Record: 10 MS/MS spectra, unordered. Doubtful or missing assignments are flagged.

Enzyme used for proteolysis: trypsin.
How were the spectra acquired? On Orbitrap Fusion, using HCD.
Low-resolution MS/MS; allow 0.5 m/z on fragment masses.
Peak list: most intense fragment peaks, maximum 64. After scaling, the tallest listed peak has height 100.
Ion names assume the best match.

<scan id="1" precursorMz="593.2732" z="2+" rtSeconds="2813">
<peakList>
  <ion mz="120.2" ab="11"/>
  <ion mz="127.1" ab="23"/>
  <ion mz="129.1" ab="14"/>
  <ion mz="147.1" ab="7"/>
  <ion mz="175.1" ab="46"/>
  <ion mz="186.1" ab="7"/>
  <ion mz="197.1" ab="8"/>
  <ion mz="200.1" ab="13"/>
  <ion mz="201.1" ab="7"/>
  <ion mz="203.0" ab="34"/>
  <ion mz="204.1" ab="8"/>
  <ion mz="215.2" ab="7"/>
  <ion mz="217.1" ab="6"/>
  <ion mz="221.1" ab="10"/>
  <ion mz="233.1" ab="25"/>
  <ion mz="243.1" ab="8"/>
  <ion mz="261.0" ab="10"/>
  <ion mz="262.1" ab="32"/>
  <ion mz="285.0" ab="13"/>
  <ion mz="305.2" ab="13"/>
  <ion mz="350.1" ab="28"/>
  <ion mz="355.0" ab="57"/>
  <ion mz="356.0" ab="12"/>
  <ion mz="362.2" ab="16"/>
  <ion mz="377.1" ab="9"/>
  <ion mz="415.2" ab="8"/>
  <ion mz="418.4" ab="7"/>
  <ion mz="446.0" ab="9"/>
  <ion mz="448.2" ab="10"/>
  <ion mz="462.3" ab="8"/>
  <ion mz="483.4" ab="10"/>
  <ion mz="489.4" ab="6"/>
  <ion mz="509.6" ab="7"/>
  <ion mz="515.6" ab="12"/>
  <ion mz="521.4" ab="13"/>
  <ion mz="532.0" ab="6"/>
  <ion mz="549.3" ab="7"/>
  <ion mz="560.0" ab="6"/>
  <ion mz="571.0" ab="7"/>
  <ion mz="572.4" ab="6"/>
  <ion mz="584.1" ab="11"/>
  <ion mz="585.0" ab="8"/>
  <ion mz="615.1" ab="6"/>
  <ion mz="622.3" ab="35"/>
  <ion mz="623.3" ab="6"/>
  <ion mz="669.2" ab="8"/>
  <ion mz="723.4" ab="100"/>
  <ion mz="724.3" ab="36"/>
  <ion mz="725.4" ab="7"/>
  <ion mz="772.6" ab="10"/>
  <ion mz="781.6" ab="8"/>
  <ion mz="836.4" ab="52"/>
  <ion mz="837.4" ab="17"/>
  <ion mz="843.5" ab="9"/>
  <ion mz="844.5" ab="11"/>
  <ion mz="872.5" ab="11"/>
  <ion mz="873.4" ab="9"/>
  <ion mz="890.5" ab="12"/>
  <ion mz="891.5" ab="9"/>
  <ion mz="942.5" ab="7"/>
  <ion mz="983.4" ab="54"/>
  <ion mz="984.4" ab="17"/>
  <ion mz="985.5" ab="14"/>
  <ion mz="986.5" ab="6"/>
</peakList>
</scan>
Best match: unassigned

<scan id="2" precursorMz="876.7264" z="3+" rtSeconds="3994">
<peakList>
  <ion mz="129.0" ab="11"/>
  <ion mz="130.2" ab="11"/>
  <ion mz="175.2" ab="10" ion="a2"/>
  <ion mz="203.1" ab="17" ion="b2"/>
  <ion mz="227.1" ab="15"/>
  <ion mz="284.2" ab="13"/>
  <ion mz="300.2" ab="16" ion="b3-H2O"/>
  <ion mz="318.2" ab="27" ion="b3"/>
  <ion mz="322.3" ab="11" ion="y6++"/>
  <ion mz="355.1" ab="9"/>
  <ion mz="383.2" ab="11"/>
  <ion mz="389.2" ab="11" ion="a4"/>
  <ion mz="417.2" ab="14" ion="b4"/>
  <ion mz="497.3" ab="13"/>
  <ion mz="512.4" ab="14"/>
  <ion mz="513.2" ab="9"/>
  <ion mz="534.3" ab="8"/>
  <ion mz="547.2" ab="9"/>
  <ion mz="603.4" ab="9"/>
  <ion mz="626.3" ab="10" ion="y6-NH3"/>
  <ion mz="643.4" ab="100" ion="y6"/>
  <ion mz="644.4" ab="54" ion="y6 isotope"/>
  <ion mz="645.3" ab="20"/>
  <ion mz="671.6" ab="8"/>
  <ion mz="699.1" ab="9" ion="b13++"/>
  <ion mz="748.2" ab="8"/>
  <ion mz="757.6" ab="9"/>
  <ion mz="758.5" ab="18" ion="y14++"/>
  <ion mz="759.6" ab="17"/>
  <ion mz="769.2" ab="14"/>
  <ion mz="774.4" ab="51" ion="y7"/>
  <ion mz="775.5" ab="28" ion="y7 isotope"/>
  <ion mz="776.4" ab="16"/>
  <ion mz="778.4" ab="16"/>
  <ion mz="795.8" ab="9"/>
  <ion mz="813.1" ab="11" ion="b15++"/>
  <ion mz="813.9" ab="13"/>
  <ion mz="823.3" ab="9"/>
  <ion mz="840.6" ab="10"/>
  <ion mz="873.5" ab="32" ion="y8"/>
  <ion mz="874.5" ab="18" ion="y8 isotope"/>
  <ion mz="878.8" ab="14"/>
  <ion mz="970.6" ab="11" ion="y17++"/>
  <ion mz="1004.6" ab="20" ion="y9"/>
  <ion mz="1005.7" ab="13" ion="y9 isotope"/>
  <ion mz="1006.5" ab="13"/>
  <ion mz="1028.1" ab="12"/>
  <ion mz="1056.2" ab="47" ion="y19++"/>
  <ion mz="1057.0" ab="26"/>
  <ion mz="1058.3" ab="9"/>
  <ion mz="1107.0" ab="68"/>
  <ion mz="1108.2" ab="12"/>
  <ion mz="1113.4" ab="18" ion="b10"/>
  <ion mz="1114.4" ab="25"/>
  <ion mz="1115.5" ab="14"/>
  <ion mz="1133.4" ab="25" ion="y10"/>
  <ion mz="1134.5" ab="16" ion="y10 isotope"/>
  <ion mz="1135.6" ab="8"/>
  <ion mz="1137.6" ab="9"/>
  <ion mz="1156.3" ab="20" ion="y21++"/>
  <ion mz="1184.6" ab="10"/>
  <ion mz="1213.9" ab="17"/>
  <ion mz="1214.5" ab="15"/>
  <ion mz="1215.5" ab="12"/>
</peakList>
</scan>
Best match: TTDVTGNC[+57.0215]ELPEGVEMVMPGDNIK and a sodium ion in place of a proton (+21.982 Da), position not fixed by the fragments (90%)

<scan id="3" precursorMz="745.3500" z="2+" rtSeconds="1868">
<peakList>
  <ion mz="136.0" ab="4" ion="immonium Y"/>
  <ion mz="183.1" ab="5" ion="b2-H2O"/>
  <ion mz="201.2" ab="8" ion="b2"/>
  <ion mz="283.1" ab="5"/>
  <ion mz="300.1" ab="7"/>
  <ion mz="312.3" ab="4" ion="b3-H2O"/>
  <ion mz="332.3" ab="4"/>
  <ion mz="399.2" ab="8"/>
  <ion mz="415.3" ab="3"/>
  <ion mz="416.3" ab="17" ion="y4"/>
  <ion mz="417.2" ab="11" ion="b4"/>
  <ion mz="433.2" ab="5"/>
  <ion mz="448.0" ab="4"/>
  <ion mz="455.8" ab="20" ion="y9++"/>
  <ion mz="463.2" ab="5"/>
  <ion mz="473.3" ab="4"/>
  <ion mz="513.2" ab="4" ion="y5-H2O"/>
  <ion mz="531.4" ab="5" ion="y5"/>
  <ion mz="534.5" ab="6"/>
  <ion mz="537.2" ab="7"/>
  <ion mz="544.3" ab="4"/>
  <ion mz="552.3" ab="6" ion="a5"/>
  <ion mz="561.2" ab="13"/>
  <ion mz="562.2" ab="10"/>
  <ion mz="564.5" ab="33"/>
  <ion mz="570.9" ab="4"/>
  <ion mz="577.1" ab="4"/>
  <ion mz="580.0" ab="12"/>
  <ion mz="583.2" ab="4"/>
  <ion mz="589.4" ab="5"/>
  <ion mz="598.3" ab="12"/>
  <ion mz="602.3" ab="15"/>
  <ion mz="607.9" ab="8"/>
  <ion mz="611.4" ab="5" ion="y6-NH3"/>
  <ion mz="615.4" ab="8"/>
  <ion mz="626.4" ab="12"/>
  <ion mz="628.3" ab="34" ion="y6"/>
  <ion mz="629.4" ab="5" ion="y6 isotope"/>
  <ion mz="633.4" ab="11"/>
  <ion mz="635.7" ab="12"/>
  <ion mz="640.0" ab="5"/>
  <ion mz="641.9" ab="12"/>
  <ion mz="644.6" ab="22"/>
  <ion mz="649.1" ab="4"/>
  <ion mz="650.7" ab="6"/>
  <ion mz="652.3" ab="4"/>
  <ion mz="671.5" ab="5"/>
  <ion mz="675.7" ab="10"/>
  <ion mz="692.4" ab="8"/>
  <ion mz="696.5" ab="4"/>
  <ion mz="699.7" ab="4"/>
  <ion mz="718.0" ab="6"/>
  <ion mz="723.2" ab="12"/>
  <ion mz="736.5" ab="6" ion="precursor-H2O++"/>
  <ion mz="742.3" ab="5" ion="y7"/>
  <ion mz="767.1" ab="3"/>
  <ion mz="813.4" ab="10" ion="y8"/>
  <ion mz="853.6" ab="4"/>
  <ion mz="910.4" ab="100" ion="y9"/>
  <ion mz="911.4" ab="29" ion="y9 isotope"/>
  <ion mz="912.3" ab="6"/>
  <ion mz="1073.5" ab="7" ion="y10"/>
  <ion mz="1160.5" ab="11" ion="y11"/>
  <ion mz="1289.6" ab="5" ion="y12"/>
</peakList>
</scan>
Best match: VTESYPANPN[+0.9840]GSPR (98%)
Modifications: deamidation on N10
Formula: C63H96N18O24
Residues the ladder does not order: V1-T2, G11-R14

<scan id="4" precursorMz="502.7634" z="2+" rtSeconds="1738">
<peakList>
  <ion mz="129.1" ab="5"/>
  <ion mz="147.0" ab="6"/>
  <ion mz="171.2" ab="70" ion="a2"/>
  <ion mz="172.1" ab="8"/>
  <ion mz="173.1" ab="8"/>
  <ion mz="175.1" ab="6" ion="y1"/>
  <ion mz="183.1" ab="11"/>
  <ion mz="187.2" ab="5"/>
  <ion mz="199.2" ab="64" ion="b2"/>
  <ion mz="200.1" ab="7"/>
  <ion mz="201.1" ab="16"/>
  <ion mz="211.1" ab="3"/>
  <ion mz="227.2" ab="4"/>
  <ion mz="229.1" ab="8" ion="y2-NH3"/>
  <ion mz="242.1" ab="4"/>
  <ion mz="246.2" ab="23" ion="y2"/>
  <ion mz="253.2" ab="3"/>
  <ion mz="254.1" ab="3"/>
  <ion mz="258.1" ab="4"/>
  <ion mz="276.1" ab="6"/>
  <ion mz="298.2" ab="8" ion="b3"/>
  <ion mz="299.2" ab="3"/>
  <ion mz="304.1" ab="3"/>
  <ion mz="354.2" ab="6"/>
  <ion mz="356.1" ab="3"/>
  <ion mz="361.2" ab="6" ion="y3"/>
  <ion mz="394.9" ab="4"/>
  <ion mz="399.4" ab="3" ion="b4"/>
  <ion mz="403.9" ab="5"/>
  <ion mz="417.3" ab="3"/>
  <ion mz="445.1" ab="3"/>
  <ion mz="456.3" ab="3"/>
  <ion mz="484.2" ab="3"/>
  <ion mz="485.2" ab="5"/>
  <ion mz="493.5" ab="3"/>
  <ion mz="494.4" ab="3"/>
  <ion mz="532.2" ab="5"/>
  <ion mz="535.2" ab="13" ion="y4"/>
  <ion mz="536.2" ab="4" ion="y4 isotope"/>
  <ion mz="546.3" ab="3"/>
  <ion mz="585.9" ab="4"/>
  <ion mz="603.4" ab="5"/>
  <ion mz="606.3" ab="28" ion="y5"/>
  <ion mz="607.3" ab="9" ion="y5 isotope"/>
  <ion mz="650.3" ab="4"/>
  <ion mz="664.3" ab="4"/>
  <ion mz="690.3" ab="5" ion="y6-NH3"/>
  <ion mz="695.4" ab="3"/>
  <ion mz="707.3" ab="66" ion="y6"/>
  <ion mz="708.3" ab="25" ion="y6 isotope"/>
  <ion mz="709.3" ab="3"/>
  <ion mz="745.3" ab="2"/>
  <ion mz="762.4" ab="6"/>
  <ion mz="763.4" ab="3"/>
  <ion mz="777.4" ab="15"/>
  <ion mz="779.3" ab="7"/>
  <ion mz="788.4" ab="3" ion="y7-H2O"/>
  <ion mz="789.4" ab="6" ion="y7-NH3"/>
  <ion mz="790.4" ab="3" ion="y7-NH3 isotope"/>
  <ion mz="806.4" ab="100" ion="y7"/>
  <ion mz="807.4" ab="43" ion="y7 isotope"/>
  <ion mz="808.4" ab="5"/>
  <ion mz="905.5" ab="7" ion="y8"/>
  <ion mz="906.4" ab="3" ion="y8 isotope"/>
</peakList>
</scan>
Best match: VVVTAC[+71.0371]DAR (90%)
Modifications: propionamide on C6
Formula: C41H73N13O14S
Residues the ladder does not order: none

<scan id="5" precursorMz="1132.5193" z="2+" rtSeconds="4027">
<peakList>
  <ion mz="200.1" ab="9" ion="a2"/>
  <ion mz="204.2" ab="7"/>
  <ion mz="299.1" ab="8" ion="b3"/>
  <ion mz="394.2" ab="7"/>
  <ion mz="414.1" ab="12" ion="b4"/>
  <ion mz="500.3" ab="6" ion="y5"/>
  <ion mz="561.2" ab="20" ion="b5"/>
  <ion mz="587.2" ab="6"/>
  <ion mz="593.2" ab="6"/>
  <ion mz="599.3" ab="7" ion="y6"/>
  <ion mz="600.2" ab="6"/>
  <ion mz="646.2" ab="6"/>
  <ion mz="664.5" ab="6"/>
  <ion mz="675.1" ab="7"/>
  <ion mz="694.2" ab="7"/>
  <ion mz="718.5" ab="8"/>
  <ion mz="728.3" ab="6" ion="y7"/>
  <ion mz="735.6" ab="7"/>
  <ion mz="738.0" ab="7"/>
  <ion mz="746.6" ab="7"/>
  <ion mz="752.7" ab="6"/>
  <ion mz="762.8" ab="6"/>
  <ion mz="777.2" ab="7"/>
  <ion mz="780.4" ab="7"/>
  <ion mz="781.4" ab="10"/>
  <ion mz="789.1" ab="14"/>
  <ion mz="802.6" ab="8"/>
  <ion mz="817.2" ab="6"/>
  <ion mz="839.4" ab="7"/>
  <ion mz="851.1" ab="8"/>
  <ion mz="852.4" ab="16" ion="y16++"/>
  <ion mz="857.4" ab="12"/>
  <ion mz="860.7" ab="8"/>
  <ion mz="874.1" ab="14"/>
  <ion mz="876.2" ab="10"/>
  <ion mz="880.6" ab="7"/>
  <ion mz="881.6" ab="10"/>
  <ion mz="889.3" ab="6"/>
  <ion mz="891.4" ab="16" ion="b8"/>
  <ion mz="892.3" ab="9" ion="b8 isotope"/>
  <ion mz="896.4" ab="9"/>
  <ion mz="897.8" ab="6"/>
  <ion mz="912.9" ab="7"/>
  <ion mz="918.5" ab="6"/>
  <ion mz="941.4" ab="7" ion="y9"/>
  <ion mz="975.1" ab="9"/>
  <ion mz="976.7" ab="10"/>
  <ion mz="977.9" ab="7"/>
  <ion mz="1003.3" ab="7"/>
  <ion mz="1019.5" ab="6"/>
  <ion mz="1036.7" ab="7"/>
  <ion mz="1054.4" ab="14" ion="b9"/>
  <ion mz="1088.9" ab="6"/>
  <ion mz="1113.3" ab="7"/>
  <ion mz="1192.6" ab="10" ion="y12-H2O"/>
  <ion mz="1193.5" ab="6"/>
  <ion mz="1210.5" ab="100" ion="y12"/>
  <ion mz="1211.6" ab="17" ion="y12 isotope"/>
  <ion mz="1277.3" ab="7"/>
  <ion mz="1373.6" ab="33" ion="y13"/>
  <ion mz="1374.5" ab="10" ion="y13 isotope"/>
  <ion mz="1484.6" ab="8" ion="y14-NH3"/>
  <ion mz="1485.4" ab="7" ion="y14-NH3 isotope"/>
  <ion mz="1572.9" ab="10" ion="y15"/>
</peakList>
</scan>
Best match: NLADFMAQYPATNVEVAGHTD (99%)
Modifications: none
Formula: C98H146N26O34S
Residues the ladder does not order: N1-A3, A7-Q8, P10-T12, N13-V14, A17-D21

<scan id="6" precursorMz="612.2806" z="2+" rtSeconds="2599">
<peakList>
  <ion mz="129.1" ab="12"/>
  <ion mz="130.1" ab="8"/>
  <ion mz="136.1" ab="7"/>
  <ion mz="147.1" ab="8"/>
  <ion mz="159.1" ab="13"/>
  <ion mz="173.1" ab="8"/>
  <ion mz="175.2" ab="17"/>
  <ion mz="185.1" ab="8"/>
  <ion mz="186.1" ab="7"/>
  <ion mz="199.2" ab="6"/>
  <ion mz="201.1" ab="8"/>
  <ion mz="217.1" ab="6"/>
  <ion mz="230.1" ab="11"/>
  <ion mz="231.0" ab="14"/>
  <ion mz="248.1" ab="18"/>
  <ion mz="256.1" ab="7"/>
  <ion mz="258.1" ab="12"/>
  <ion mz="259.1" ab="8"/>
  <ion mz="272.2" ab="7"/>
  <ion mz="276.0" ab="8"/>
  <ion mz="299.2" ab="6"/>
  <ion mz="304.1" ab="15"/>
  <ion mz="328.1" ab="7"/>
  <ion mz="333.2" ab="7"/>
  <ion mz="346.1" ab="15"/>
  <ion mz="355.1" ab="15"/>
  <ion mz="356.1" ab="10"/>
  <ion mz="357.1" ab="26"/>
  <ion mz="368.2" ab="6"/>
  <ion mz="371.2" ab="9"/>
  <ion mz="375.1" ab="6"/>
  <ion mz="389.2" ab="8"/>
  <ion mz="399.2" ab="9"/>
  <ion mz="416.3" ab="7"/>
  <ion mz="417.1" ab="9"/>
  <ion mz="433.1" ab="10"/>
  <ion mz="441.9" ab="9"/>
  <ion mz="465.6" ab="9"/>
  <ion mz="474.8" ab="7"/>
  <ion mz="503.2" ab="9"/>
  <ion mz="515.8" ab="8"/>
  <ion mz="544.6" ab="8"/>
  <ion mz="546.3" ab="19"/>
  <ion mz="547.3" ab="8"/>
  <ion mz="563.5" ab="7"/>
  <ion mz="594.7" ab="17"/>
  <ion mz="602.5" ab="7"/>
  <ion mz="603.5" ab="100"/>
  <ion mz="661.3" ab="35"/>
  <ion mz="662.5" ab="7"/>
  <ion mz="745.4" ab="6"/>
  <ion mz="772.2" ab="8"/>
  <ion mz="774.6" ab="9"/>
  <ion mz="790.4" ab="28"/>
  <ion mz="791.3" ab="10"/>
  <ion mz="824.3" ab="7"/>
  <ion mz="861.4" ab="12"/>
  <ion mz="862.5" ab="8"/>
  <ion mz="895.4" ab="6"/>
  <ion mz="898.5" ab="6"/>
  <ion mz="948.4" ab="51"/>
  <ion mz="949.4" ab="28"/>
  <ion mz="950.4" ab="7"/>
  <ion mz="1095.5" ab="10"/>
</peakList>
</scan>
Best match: unknown

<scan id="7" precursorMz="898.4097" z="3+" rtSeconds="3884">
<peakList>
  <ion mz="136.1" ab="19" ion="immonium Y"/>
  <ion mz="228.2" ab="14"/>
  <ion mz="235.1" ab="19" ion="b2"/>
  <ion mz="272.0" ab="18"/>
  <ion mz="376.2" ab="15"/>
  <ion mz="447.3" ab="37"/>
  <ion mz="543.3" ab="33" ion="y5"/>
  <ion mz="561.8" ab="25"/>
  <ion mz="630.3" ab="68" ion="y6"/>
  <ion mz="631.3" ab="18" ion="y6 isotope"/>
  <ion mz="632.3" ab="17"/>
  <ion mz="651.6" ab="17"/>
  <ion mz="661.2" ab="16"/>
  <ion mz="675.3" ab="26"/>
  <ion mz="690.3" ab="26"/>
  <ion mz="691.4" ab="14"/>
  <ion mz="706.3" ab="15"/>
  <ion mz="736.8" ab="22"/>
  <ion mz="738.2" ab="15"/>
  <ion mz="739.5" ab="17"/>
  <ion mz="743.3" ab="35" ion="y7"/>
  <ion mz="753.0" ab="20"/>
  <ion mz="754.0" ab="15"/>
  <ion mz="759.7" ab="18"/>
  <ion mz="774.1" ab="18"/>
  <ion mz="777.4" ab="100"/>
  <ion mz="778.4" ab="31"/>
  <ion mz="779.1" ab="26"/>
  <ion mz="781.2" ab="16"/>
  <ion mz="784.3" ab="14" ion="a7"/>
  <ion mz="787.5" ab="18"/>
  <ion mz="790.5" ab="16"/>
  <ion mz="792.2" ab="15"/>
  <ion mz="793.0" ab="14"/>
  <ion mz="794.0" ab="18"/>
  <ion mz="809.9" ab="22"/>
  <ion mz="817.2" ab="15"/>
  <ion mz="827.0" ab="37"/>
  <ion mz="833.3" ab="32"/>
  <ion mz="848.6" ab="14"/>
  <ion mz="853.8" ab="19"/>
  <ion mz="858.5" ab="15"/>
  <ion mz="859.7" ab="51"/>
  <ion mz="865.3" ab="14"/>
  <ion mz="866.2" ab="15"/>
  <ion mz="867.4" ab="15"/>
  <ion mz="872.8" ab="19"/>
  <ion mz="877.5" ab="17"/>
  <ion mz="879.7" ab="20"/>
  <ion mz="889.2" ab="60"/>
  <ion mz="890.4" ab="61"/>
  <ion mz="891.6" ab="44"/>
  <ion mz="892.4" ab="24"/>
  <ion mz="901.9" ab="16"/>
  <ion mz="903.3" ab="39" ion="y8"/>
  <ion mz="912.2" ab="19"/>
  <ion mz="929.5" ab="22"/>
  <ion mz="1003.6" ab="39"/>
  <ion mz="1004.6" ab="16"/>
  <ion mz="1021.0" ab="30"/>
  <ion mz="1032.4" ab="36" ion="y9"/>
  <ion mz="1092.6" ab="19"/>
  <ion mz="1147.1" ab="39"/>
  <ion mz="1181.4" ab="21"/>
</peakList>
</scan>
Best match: AYIN[+0.9840]GEYTAAVSGDTFEC[+57.0215]ISPVDGR (60%); else AYINGEYTAAVSGDTFEC[+57.0215]ISPVDGR as its M+1 isotope (30%)
The 1 Da shift has two readings: isotope or deamidation.

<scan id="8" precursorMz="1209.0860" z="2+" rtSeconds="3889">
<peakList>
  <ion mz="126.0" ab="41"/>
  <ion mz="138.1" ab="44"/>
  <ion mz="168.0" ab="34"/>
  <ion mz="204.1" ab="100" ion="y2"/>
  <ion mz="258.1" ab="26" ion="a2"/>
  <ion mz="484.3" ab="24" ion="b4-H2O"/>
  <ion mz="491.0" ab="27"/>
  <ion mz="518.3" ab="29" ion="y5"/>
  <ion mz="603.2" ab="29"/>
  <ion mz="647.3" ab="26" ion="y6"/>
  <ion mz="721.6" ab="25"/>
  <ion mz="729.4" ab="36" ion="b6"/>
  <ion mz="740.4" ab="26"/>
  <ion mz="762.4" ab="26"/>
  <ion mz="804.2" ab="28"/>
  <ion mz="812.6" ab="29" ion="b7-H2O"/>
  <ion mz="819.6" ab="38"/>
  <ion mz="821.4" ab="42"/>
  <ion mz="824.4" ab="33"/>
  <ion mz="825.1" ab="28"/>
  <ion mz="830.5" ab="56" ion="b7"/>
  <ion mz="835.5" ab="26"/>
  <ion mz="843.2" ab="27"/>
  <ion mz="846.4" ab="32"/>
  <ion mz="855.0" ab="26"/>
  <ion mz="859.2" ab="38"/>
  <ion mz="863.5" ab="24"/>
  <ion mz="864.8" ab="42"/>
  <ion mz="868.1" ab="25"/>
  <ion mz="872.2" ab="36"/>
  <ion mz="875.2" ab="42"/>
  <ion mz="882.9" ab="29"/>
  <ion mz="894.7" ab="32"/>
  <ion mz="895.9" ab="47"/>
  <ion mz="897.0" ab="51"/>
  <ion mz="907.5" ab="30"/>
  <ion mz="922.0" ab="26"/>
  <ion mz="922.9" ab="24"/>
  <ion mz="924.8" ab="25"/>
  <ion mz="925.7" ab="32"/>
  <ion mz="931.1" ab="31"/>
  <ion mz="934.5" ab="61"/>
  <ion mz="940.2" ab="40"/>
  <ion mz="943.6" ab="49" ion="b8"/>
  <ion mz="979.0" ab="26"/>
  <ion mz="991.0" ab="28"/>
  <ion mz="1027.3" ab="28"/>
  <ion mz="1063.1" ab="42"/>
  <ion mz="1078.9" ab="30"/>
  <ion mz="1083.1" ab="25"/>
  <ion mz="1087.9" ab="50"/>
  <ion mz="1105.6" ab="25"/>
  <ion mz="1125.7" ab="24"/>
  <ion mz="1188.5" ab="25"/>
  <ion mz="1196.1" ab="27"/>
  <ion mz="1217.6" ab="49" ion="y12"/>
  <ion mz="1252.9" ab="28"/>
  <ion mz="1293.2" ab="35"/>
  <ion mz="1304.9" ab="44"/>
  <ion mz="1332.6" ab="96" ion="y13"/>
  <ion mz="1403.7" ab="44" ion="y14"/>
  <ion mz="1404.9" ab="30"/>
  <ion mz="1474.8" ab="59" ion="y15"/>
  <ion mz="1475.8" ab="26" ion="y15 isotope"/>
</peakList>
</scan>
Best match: WVESVQTLAAN[+0.9840]GATELVEC[+57.0215]GPGK (90%)
Modifications: deamidation on N11 and carbamidomethylation on C19
Formula: C104H165N27O37S
Residues the ladder does not order: W1-Q6, G12-V17, C19-P21, G22-K23

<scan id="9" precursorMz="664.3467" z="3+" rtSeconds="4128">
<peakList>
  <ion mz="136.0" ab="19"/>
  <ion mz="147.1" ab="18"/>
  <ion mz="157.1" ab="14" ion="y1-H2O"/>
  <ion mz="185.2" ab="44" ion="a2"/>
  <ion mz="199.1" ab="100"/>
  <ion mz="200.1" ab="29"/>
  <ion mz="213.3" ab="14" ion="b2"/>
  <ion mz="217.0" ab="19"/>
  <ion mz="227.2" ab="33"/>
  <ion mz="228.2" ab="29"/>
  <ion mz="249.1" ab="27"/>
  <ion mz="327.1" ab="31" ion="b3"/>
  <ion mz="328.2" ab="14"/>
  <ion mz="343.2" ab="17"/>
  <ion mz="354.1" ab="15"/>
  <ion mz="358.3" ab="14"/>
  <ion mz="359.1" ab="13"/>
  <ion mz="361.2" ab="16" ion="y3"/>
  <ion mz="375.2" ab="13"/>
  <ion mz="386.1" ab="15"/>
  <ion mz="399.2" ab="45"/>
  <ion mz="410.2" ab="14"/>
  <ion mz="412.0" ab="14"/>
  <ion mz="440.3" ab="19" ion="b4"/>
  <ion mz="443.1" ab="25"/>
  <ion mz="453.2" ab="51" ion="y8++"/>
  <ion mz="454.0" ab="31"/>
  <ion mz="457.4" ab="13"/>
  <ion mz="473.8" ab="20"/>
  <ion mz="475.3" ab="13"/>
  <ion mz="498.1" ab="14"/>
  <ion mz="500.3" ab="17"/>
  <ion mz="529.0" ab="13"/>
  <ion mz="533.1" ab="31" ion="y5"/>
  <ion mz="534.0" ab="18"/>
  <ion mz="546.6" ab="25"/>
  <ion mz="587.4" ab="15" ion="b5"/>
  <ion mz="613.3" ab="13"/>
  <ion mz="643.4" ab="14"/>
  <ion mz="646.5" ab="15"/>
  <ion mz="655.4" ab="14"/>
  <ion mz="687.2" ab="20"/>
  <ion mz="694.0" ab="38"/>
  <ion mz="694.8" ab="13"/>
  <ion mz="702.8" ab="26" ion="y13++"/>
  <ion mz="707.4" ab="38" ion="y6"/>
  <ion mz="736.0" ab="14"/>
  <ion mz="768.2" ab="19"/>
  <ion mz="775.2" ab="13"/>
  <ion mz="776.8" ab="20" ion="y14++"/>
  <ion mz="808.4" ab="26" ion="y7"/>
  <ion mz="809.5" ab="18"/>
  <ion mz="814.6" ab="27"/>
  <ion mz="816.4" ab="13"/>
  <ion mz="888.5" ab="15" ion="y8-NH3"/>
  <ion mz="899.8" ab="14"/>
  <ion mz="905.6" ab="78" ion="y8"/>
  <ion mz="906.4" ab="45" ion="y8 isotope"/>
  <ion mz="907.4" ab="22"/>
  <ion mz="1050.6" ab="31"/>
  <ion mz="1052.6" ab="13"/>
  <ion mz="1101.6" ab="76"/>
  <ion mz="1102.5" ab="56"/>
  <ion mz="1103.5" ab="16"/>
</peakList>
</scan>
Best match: VLNIFPSVDTPTC[+71.0371]ATSVR (70%)

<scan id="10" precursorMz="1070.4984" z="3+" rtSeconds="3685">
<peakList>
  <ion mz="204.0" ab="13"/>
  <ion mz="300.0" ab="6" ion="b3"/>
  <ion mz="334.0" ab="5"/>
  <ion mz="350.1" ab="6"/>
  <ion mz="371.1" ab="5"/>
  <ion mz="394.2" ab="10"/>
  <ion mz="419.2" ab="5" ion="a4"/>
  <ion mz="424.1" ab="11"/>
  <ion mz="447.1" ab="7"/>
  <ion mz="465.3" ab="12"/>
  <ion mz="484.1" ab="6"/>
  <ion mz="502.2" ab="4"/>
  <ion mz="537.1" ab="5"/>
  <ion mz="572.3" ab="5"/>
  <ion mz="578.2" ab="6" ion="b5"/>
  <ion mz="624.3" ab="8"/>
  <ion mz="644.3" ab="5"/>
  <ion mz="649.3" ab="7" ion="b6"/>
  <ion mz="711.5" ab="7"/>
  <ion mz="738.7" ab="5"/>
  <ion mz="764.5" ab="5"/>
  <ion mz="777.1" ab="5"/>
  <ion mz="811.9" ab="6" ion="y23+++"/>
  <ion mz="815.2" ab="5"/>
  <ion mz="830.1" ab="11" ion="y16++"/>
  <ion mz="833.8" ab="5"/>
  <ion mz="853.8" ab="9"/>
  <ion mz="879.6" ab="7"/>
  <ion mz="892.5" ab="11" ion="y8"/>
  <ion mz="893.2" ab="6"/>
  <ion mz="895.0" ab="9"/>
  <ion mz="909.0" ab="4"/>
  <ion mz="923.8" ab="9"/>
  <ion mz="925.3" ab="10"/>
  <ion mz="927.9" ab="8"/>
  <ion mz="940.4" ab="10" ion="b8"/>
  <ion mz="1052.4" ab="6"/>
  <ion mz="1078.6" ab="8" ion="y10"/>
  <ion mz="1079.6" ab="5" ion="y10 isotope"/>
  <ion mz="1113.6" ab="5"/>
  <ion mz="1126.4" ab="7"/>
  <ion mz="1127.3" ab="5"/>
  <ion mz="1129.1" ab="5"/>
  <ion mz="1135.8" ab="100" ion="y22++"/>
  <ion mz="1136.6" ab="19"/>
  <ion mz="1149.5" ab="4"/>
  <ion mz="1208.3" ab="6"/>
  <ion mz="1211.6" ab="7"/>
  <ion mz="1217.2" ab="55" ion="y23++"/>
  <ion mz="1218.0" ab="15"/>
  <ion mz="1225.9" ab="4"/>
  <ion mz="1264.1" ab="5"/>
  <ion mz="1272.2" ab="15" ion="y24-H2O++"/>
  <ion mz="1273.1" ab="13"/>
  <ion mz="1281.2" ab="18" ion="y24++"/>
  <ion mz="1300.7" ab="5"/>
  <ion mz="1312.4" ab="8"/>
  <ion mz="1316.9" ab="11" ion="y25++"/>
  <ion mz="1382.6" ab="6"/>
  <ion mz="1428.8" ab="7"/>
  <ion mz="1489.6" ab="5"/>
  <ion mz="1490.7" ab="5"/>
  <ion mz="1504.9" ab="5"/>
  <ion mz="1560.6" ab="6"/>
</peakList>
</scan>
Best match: LADFMAQYPATNVEVAGHTDSVGPDAYNQK (90%)
Modifications: none
Formula: C140H209N37O48S
Residues the ladder does not order: L1-D3, F4-M5, P9-E14, V15-D20, S21-V22, G23-K30